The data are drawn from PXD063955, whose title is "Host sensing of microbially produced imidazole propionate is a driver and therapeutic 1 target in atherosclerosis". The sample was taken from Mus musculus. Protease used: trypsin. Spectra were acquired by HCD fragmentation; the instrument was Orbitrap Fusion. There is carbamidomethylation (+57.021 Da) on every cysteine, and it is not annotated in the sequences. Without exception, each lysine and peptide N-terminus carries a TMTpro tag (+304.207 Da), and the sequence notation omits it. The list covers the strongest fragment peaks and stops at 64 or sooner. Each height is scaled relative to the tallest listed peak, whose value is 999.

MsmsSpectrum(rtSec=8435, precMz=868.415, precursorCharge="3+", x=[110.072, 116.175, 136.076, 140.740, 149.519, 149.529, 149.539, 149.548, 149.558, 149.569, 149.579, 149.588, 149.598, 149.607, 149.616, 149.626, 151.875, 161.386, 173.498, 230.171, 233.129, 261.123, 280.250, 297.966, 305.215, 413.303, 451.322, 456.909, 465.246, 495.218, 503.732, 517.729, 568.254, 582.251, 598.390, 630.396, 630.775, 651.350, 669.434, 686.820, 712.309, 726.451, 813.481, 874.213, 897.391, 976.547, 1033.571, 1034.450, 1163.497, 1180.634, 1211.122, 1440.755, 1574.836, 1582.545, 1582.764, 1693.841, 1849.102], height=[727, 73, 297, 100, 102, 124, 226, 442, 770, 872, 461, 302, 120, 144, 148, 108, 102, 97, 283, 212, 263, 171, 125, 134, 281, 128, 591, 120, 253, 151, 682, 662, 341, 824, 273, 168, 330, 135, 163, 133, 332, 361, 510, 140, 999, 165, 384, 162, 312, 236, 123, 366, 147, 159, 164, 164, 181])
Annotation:
y1+ +K 451.322
y2+ +F 598.390
y3+ +A 669.434
y4+ +G 726.451
y5+ +S 813.481
y6+ +Y 976.547
y7+ +G 1033.571
y8+ +F 1180.634
y10+ +PY 1440.755
b1+ +C 465.246
b5+ 897.391
b6+ +H 1034.450
b6++ 517.729
b7+ +E 1163.497
b7++ 582.251
b8++ +P 630.775
b9++ +Y 712.309
PY-CO internal 233.129
PY internal 261.123
imm. H 110.072
imm. Y 136.076
tag ion 305.215
Hits:
- CACSNHEPYFGYSGAFK (confident)
Calculated mass: 2602.2230 Da
Matched intensity: 52%
Cleavages seen: 13 of 16
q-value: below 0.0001
Protein's organism: Bos taurus
Neutral mass: 2602.223 Da
Residues whose order the peaks leave open: A2-N5